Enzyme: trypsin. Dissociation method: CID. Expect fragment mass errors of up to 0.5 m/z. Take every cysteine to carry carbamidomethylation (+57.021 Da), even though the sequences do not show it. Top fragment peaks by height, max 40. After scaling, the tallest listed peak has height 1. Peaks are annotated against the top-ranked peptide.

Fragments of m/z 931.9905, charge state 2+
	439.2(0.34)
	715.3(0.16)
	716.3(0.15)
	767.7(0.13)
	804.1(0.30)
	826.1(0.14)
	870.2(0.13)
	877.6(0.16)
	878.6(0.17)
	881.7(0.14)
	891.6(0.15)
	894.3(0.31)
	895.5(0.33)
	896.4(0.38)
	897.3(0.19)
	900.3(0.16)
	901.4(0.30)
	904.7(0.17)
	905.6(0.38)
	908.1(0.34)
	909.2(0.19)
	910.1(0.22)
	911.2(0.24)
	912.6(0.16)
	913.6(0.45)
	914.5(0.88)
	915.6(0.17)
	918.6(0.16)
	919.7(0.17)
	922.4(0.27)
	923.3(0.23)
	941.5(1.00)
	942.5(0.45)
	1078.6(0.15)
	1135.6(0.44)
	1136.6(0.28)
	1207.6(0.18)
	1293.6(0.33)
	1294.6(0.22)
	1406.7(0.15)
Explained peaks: none made
Likeliest peptide: no peptide assigned
Precursor neutral mass: 1861.966 Da